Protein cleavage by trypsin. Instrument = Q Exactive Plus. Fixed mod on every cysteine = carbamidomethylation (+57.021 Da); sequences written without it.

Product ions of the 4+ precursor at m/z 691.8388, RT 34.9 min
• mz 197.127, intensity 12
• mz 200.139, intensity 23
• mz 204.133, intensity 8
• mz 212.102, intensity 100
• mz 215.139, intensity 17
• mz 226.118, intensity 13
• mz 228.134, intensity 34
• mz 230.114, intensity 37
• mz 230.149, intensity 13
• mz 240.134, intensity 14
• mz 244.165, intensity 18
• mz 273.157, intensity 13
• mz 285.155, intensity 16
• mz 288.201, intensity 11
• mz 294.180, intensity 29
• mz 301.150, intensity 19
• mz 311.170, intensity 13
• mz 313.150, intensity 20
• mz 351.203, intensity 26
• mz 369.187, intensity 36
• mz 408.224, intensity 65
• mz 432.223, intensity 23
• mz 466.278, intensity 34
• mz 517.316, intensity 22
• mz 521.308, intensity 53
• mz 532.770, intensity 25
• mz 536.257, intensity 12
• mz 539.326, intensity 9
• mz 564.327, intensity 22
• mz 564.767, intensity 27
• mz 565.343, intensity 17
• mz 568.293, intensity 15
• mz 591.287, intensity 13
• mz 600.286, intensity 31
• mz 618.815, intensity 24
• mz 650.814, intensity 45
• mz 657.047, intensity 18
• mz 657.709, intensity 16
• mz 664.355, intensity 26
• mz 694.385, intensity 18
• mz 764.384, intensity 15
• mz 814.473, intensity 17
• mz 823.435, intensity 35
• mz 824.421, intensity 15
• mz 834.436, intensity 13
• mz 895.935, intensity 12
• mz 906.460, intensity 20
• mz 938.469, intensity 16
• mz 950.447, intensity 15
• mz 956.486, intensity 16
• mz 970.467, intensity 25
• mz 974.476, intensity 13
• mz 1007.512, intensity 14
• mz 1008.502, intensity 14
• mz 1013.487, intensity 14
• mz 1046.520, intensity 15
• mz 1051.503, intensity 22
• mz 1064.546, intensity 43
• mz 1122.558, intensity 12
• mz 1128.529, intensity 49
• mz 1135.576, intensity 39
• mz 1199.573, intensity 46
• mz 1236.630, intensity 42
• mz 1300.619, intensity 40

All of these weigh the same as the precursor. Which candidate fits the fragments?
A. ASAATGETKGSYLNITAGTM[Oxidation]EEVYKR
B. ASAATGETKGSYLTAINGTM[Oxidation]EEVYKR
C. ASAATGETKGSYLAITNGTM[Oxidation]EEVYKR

(A)

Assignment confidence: 90%
Fragment ions:
- b(3)-H2O, 212.10
- b(3), 230.11
- a(4), 273.16
- b(4), 301.15
- y(3), 466.28
- y(9)-CH4SO(2+), 532.77
- y(8)(2+), 536.26
- y(9)(2+), 564.77
- y(4), 565.34
- y(10)-CH4SO(2+), 568.29
- y(10)-H2O(2+), 591.29
- y(10)(2+), 600.29
- y(11)-CH4SO(2+), 618.82
- y(11)(2+), 650.81
- y(5), 694.39
- y(13)(2+), 764.38
- y(6), 823.44
- y(7), 970.47
- y(17)(2+), 974.48
- y(8)-CH4SO, 1007.51
- y(9), 1128.53
- y(10)-CH4SO, 1135.58
- y(10), 1199.57
- y(11), 1300.62